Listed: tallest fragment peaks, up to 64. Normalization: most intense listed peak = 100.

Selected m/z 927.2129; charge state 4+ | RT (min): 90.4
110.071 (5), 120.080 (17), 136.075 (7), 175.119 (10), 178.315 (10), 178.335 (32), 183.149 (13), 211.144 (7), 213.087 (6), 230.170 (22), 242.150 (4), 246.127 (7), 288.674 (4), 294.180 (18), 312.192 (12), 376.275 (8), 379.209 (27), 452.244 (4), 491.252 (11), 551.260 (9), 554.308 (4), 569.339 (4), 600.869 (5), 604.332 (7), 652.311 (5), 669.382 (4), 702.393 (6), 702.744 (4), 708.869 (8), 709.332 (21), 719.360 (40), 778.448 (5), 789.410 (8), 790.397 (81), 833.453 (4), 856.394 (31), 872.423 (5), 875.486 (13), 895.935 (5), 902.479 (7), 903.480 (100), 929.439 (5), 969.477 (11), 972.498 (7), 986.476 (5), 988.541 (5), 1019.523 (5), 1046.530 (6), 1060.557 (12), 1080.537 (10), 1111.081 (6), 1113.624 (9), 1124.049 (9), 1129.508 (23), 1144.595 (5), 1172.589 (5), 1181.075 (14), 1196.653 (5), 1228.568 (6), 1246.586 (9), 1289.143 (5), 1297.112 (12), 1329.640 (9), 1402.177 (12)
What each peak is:
m/z 120.08: imm(F)
m/z 175.12: y1
m/z 183.15: internal LP-28
m/z 211.14: internal LP
m/z 230.17: whole tag
m/z 294.18: internal PLT-18
m/z 312.19: internal PLT
m/z 379.21: y3
m/z 491.25: b2
m/z 551.26: y5
m/z 604.33: b3
m/z 652.31: y6
m/z 702.39: internal SEK[TMT6plex]Q
m/z 709.33: y7
m/z 719.36: b4
m/z 790.40: b5
m/z 856.39: y8
m/z 875.49: a6
m/z 903.48: b6
m/z 969.48: y9
m/z 972.50: y15^2+
m/z 1060.56: b15^2+
m/z 1080.54: y17^2+
m/z 1113.62: b8
m/z 1124.05: y18^2+
m/z 1129.51: y10
m/z 1181.08: y19^2+
m/z 1196.65: b9-18
m/z 1228.57: y11
m/z 1246.59: y20^2+
m/z 1297.11: y21^2+
m/z 1329.64: y12
m/z 1402.18: y23^2+
Candidate: [TMT6plex]-TC[Carbamidomethyl]IDALPLTMNSSEK[TMT6plex]QETVC[Carbamidomethyl]IFGTGDFGR
Chance of being right: 99%
Lower-ranked matches: none in contention
Mods: a TMT 6/10/11-plex tag on the N-terminus, carbamidomethylation on C2, a TMT 6/10/11-plex tag on K15 and carbamidomethylation on C20
Formula: C153[13C]8H259N39[15N]2O52S3
Calculated mass: 3704.8254 Da
Precursor mass error: -0.8 ppm
Matched intensity: 75%
Protein: Metalloreductase STEAP4 (STEAP4, Q687X5)
Residues: 4-32
Organism: Homo sapiens
Observed mass: 3704.822 Da

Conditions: The sample was taken from Homo sapiens. Experimental condition: material: cultured cells. The protease here was trypsin. For these measurements the instrument was Orbitrap Fusion Lumos and fragmentation was done by HCD.